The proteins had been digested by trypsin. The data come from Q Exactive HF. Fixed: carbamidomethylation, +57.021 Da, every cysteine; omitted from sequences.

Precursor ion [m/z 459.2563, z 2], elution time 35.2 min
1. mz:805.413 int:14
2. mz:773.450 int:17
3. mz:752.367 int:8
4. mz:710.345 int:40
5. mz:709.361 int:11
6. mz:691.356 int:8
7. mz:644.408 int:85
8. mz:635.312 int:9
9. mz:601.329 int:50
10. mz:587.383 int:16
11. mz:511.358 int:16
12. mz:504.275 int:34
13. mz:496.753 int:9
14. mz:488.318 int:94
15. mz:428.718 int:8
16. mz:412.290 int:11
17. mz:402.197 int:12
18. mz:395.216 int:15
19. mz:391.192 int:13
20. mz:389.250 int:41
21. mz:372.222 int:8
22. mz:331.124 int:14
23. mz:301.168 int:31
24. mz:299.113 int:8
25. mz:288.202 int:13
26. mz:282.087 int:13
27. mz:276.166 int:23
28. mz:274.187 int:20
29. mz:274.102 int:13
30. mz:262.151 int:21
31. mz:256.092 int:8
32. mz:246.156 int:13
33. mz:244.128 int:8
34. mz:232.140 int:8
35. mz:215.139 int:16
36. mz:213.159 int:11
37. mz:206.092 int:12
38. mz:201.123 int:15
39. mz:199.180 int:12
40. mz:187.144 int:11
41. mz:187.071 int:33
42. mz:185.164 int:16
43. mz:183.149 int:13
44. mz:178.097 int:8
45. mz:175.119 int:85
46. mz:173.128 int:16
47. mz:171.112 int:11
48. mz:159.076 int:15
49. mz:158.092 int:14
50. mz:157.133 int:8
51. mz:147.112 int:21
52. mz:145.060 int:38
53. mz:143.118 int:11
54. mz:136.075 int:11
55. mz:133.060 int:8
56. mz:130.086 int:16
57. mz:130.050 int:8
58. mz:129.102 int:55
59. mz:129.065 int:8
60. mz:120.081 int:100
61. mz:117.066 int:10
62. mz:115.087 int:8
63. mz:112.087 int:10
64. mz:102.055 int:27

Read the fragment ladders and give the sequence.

Precursor m/z 459.2563, charge 2+, neutral mass 916.498 Da.

The y ions, taken from the C-terminus, build up from water plus a proton (19.018):
y1 175.119: +156.101 = R
y2 276.166: +101.047 = T
y3 389.250: +113.084 = L/I
y4 488.318: +99.068 = V
y5 587.383: +99.065 = V
y6 644.408: +57.025 = G
y7 773.450: +129.042 = E
MH+ - last y ion: 144.06 = a mass that would fit G + S

We read the b series from the N-terminus, starting from a proton (1.007):
b2 145.060: +144.053 = a mass that would fit G + S
b3 274.102: +129.042 = E
b4 331.124: +57.022 = G

That gives <144.053>EGVVLTR; these steps do not settle the rest. I and L are not distinguished.

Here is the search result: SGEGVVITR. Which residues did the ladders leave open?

144.053 = SG (calculated 144.053)
Whole peptide: calculated 916.498 Da, measured 916.498.

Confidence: firm, 99%
Assigned peaks:
y4 488.32
y1 175.12
y6 644.41
y3 389.25
b2 145.06
immonium E 102.06
y2 276.17
y7 773.45
y5 587.38
y1-NH3 158.09
b4 331.12
b3 274.10
immonium R-NH3 112.09
a2 117.07
b3-H2O 256.09
y3-NH3 372.22